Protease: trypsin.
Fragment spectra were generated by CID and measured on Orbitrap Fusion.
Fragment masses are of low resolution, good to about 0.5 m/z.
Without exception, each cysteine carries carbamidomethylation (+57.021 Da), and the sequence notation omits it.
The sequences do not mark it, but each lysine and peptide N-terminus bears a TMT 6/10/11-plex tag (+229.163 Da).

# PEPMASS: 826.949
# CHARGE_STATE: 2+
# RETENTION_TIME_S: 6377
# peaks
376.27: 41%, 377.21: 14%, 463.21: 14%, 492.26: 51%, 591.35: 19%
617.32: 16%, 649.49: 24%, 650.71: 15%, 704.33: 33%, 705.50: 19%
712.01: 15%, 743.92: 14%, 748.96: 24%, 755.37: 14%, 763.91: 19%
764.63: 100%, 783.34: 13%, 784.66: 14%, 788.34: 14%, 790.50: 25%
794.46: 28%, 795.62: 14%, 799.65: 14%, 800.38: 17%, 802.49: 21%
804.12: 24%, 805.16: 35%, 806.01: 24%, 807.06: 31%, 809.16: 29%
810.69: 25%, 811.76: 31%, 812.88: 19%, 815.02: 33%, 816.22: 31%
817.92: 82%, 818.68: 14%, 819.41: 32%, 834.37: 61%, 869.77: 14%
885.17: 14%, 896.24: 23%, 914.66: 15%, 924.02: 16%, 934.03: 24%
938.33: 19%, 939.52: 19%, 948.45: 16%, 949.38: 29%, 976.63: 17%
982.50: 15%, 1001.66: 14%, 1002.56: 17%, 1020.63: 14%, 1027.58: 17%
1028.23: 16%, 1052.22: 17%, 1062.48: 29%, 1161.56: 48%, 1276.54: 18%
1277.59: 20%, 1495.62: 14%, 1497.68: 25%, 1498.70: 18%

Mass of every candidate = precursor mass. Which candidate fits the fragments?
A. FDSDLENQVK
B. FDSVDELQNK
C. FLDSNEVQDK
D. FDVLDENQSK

The answer is D.

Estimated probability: 0.99
Labelled peaks:
ion	m/z
y(1)	376.27
y(2)	463.21
y(5)	834.37
y(6)	949.38
y(8)	1161.56
y(9)	1276.54
b(1)	377.21
b(2)	492.26
b(4)	704.33
b(5)	819.41
b(6)	948.45
b(9)	1277.59
y(3) or b(3)	591.35
y(7) or b(7)	1062.48
parent-H2O^2	817.92